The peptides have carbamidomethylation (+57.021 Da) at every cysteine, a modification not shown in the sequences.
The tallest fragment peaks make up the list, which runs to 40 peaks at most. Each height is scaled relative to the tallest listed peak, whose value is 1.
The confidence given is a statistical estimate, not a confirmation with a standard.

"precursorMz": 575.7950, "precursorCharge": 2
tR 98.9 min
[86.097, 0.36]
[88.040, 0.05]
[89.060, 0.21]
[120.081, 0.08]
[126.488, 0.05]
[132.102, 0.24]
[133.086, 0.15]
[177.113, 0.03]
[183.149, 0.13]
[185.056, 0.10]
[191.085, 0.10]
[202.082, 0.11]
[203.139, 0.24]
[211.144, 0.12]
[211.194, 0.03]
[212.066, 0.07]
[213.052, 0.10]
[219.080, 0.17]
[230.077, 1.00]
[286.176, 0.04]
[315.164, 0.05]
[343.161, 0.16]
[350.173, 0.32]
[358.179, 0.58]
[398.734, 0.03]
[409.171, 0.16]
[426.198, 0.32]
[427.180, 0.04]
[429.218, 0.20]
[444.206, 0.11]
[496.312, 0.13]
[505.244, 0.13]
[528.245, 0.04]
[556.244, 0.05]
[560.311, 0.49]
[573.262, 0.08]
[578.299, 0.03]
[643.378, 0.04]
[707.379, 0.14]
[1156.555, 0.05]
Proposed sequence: DNITFPIM[+15.9949]AL
Est. probability: 99%
Assigned peaks:
m/z 132.10: y1
m/z 203.14: y2
m/z 350.17: y3
m/z 560.31: y5
m/z 707.38: y6
m/z 230.08: b2
m/z 343.16: b3
m/z 444.21: b4
m/z 286.18: y3-CH4SO
m/z 496.31: y5-CH4SO
m/z 643.38: y6-CH4SO
m/z 212.07: b2-H2O
m/z 213.05: b2-NH3
m/z 426.20: b4-H2O
m/z 427.18: b4-NH3
m/z 573.26: b5-H2O
m/z 88.04: a1
m/z 202.08: a2
m/z 315.16: a3
m/z 183.15: internal PI-CO
m/z 191.09: internal M[+15.9949]A-CO
m/z 211.14: internal PI
m/z 219.08: internal M[+15.9949]A
m/z 358.18: internal PIM[+15.9949]
m/z 429.22: internal PIM[+15.9949]A
m/z 505.24: internal FPIM[+15.9949]
m/z 86.10: imm(L/I)
m/z 120.08: imm(F)

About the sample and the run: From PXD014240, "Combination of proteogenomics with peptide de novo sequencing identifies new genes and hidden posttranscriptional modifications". Taxon: Sordaria macrospora. Sample details: strain: R19027 (wild type); genotype: wild type; genome: PRJNA391581; material: mycelium; time: 7 days; medium: BMM liquid medium; method: trypsin digestion, pH 8. The protease here was trypsin.